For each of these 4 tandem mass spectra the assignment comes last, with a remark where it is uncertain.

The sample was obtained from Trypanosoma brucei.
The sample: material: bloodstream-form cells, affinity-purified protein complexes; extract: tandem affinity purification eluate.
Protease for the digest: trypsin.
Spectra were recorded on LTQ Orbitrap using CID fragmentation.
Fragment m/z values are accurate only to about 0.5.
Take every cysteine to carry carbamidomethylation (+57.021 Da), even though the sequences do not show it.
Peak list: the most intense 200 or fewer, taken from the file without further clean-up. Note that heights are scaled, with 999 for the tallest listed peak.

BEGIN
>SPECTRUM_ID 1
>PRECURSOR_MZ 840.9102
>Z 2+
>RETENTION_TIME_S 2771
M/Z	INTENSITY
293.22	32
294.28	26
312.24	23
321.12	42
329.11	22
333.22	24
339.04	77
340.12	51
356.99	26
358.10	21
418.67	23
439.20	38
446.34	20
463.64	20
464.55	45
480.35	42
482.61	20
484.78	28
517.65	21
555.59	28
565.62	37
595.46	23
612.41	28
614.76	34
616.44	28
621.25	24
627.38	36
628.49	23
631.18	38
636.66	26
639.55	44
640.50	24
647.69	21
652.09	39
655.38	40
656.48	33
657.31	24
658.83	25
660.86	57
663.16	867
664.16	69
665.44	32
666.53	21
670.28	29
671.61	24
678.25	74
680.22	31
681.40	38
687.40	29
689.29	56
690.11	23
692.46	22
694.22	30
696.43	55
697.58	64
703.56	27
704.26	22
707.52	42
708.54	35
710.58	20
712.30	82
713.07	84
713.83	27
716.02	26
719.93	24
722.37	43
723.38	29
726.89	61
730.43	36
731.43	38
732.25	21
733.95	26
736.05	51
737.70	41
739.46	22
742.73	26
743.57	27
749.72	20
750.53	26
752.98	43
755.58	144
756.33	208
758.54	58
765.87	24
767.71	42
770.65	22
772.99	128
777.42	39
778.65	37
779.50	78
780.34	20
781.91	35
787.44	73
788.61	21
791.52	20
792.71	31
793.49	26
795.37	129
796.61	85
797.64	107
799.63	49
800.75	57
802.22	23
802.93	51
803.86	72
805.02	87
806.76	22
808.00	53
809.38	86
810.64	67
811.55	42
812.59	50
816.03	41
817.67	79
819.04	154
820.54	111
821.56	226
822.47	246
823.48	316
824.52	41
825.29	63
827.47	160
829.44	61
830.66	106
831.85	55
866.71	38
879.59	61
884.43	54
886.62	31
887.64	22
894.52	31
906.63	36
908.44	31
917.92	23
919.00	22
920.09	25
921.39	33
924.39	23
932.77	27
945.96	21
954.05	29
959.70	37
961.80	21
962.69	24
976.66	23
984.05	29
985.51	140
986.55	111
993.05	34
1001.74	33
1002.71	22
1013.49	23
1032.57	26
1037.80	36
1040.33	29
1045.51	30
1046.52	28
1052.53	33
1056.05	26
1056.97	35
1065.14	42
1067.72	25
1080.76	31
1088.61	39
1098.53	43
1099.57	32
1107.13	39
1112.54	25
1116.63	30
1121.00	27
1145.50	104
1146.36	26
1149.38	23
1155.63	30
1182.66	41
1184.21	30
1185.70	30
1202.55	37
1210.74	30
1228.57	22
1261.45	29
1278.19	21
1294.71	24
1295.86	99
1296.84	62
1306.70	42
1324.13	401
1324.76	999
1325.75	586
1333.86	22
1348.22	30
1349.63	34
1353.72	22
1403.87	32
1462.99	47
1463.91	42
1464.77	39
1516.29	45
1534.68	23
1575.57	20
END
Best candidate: GLSVPELTQQ(+0.98)M(+15.99)FDAK
Match confidence: 90%
Lower-ranked matches: GLSVPELTQ(+0.98)QM(+15.99)FDAK (5%)
Localization is not certain.
Fragment ions (top candidate):
| m/z | ion |
|---|---|
| 333.22 | y3 |
| 480.35 | y4 |
| 627.38 | y5 |
| 663.16 | y11++ |
| 696.43 | b7 |
| 712.30 | y12++ |
| 756.33 | y6 |
| 779.50 | b8-H2O |
| 780.34 | b8-H2O 13C |
| 797.64 | b8 |
| 884.43 | y7 |
| 985.51 | y8 |
| 986.55 | y8 13C |
| 1098.53 | y9 |
| 1099.57 | y9 13C |
| 1324.76 | y11 |
| 1325.75 | y11 13C |
| 1534.68 | b14 |

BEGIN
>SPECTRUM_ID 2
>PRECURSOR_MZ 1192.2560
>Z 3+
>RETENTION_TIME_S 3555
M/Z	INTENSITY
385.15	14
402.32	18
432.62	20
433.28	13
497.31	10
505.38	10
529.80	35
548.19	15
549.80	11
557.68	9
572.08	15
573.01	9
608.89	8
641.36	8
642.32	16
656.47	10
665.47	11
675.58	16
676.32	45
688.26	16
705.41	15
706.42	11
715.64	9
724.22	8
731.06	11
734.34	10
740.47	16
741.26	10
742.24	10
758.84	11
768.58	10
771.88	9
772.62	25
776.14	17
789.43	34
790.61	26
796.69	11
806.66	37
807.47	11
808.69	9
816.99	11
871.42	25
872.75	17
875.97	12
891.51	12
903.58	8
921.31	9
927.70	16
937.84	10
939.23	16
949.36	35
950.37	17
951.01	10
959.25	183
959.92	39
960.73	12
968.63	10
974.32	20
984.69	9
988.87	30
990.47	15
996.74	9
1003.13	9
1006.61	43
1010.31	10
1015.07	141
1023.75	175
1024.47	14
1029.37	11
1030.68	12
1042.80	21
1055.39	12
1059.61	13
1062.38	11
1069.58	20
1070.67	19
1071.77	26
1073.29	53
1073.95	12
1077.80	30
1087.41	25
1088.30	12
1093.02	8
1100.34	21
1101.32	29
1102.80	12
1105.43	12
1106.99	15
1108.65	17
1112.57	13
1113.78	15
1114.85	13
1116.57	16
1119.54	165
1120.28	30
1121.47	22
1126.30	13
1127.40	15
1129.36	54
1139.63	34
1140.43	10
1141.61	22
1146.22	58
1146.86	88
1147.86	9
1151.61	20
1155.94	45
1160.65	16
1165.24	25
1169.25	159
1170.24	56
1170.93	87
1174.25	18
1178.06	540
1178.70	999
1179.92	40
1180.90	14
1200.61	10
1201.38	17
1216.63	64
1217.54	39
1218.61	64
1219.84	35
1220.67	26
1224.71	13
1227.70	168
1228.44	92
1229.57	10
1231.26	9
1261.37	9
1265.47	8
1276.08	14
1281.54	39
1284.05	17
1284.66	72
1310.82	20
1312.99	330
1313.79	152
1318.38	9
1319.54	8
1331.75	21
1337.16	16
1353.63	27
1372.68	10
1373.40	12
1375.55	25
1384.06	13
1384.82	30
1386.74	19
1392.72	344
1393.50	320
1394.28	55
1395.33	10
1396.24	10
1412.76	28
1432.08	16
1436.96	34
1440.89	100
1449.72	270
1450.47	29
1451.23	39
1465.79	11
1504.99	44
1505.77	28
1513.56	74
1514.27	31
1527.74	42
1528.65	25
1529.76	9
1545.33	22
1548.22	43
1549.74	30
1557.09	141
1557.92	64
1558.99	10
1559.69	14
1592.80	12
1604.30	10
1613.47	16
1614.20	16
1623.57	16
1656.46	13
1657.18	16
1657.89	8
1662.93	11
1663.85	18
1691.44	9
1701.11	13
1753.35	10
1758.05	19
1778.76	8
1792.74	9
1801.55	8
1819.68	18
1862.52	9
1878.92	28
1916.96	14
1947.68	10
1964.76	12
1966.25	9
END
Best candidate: YAILSQLCGLVPIVEPEVM(+15.99)IDGTHDIETCQR via the M+2 peak
Match confidence: 98%
Fragment ions:
| m/z | ion |
|---|---|
| 529.80 | y8++ |
| 789.43 | b7 |
| 949.36 | b8 |
| 950.37 | b8 13C |
| 959.25 | y16++ |
| 1006.61 | b9 |
| 1023.75 | y17++ |
| 1119.54 | b10 |
| 1169.25 | y20-H2O++ |
| 1178.06 | y20++ |
| 1216.63 | y10 |
| 1217.54 | y10 13C |
| 1218.61 | b11 |
| 1227.70 | y21++ |
| 1312.99 | y23++ |
| 1392.72 | y24++ |
| 1440.89 | b26++ |
| 1527.74 | b14 |
| 1528.65 | b14 13C |
| 1557.09 | y27++ |

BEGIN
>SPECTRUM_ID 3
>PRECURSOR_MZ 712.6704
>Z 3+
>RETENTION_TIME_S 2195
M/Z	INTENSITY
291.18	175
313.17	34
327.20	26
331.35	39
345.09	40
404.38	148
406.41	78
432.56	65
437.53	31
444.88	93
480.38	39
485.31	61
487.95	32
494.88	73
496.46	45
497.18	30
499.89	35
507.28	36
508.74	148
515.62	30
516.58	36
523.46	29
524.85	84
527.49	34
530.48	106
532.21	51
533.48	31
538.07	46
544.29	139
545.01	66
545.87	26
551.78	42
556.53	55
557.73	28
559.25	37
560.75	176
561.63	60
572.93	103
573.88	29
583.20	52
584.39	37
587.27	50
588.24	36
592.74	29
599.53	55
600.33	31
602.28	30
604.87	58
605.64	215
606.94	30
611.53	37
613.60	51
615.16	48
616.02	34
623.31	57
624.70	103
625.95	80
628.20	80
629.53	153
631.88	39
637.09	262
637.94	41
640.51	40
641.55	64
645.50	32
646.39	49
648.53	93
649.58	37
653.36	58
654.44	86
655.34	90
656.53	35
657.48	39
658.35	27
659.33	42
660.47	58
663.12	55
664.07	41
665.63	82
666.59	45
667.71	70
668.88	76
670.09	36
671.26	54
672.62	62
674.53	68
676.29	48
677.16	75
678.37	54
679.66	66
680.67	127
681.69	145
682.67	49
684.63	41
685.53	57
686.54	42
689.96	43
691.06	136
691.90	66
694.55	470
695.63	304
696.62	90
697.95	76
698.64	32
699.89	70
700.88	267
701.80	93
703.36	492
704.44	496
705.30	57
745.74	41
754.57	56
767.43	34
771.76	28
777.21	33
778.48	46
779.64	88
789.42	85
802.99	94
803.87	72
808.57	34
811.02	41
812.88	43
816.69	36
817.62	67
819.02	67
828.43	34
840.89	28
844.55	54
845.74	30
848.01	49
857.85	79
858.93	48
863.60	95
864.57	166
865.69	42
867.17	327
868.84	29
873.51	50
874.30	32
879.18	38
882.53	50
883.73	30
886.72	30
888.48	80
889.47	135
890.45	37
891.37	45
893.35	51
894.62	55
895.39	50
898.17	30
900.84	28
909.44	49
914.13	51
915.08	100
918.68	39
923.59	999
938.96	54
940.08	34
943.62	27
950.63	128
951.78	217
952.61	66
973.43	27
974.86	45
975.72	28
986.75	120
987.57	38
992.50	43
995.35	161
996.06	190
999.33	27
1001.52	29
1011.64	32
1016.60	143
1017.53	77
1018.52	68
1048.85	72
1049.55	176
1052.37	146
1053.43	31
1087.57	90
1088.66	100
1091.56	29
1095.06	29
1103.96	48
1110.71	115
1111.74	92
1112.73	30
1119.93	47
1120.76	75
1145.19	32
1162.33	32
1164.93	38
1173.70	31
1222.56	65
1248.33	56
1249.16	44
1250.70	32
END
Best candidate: MREIVCVQAGQ(+0.98)CGNQIGSK
Match confidence: 50%
Lower-ranked matches: MREIVCVQAGQCGN(+0.98)QIGSK (40%); MREIVCVQAGQCGNQ(+0.98)IGSK (5%)
Localization is not certain.
Fragment ions (top candidate):
| m/z | ion |
|---|---|
| 291.18 | y3 |
| 404.38 | y4 |
| 444.88 | b7++ |
| 508.74 | b8++ |
| 530.48 | b4 |
| 544.29 | b9++ |
| 560.75 | y11++ |
| 572.93 | b10++ |
| 646.39 | y6 |
| 703.36 | y7 |
| 789.42 | b6 |
| 802.99 | b14++ |
| 863.60 | y8 |
| 867.17 | b15++ |
| 888.48 | b7 |
| 923.59 | b16++ |
| 986.75 | b18-H2O++ |
| 992.50 | y9 |
| 1016.60 | b8 |
| 1017.53 | b8 13C |
| 1049.55 | y10 |
| 1087.57 | b9 |

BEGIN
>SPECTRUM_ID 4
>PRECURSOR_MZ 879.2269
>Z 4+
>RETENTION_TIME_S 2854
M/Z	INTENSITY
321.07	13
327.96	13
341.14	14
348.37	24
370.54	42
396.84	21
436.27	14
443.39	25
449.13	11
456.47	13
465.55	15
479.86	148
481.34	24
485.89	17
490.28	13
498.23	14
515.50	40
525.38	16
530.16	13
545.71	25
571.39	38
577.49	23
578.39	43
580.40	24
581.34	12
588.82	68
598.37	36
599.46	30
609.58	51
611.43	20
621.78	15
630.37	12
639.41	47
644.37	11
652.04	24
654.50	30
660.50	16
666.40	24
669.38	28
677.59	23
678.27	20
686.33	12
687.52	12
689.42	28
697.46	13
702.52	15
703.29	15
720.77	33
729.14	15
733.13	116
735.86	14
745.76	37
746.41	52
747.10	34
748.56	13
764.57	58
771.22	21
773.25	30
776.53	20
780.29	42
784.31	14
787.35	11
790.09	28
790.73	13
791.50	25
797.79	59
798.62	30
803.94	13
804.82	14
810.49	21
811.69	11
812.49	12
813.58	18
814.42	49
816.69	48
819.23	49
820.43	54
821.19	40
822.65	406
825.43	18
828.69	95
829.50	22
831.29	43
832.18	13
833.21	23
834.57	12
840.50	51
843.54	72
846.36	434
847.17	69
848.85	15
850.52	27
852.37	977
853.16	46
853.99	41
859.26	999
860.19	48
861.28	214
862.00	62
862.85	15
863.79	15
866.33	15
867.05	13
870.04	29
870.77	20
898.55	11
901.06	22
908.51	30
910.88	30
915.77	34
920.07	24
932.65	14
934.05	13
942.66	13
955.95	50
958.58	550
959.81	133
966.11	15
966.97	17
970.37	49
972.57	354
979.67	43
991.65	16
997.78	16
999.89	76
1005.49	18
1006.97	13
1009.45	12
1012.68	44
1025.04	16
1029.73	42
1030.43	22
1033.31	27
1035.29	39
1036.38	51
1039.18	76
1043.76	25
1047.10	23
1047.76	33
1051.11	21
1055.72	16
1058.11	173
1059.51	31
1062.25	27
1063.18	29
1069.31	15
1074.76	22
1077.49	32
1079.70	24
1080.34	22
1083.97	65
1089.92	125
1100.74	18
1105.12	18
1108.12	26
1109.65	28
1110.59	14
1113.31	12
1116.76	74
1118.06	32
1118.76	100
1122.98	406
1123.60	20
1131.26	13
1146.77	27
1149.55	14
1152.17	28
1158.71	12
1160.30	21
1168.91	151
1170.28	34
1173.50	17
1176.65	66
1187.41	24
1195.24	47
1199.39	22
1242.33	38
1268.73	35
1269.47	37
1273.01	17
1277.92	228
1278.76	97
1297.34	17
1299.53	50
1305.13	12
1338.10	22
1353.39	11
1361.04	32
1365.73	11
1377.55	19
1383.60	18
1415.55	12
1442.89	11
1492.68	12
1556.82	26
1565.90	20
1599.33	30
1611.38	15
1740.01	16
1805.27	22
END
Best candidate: IGGIGTVPVGRVETGVM(+15.99)KPGDVVTFAPANVTTEVK via the M+2 peak
Match confidence: 90%
Fragment ions:
| m/z | ion |
|---|---|
| 479.86 | y9++ |
| 481.34 | b6-H2O |
| 577.49 | y5 |
| 598.37 | b7 |
| 776.53 | b9-H2O |
| 822.65 | b25-H2O+++ |
| 828.69 | b25+++ |
| 843.54 | y8-H2O |
| 846.36 | b26-H2O+++ |
| 852.37 | b26+++ |
| 861.28 | y8 |
| 958.58 | y9 |
| 972.57 | y28+++ |
| 1029.73 | y10 |
| 1058.11 | y31+++ |
| 1089.92 | b33+++ or y32-H2O+++ |
| 1122.98 | b34+++ |
| 1168.91 | b24++ |
| 1176.65 | y11 |
| 1277.92 | b26++ or y12 |